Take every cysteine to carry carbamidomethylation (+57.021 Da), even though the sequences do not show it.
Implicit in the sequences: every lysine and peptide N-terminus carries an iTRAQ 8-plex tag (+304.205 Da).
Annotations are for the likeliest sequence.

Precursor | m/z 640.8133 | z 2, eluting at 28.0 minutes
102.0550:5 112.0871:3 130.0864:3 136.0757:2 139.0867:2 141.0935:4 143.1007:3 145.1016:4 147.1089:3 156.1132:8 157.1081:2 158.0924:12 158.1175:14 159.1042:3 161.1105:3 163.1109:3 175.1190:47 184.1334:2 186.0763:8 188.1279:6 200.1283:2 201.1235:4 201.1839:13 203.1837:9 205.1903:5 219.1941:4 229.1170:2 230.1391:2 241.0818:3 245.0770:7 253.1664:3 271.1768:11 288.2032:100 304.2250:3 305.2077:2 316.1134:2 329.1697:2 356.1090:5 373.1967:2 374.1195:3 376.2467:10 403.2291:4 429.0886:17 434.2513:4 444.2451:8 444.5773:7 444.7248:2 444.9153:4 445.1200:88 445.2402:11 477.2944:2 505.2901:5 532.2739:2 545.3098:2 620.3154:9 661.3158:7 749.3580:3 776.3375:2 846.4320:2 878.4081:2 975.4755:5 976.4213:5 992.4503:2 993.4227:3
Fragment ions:
| m/z | ion |
|---|---|
| 175.1190 | y1 +R |
| 288.2032 | y2 +I |
| 403.2291 | y3 +D |
| 532.2739 | y4 +E |
| 661.3158 | y5 +E |
| 776.3375 | y6 +D |
| 376.2467 | b1 +A |
| 505.2901 | b2 +E |
| 620.3154 | b3 +D |
| 749.3580 | b4 +E |
| 878.4081 | b5 +E |
| 993.4227 | b6 +D |
| 157.1081 | y1-H2O |
| 158.0924 | y1-NH3 |
| 271.1768 | y2-NH3 |
| 477.2944 | a2 |
| 201.1235 | internal DI-CO |
| 229.1170 | internal DI |
| 245.0770 | internal ED |
| 356.1090 | internal EDE-H2O |
| 374.1195 | internal EDE |
| 102.0550 | imm E |
| 112.0871 | imm R-NH3 |
| 305.2077 | intact tag |
Best candidate: AEDEEDIR
Posterior probability: 0.99
Not ruled out: none
Elemental formula: C45[13C]7H85N14[15N]O22; Monoisotopic mass: 1279.6199 Da; Intensity explained: 48%; Order not shown by the fragments: none

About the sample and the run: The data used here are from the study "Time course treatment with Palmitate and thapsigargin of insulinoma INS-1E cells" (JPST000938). Sample from Rattus rattus. The sample: material: INS-1E insulinoma cells; strain: INS-1E. Enzyme used for proteolysis: trypsin. Precursors were fragmented using HCD; instrument: LTQ Orbitrap Velos.